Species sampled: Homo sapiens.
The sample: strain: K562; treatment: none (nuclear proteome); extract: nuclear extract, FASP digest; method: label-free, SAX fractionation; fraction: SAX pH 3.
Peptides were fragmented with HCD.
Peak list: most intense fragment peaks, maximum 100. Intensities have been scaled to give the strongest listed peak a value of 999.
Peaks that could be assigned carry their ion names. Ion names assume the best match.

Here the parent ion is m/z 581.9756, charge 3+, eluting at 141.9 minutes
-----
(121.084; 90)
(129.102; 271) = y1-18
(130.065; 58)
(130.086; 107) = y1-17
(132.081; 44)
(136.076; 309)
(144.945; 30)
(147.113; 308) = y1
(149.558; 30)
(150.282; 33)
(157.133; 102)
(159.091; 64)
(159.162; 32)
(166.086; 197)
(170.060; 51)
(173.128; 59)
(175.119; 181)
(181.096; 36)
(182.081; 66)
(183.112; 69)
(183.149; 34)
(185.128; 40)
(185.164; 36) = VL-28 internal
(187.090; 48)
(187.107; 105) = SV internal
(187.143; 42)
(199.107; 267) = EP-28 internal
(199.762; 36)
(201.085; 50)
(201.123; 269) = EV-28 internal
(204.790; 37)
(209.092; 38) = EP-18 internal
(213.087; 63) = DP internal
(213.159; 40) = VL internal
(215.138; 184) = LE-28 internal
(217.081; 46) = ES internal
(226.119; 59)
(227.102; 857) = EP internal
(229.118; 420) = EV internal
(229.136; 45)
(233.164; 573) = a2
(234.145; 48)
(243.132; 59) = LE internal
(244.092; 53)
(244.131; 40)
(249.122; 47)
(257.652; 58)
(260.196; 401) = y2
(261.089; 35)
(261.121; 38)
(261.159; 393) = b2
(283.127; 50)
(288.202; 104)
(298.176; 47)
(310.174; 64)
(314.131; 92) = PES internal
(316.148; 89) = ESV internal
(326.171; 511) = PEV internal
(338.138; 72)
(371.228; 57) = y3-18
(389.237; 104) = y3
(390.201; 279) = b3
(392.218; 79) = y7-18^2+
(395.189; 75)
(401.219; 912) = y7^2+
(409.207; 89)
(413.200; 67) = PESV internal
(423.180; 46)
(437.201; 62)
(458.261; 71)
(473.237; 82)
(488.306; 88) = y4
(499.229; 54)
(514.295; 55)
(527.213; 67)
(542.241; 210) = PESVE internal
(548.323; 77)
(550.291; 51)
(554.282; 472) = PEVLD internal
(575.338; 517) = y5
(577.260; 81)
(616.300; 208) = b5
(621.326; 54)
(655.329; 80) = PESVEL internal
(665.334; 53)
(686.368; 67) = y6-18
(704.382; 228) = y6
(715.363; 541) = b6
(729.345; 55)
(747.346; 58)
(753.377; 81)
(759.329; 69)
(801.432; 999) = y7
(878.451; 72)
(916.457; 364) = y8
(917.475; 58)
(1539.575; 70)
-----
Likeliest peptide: FLEPEVLDPESVELK 99%
Molecular formula: C80H126N16O27 | Mass error: +4.1 ppm | Share of listed intensity explained: 73% | Bond coverage: 12 of 14 | From protein: Flap endonuclease 1 (FEN1, P39748) | Residues: 283-297 | Organism: Homo sapiens | Measured neutral mass: 1742.905 Da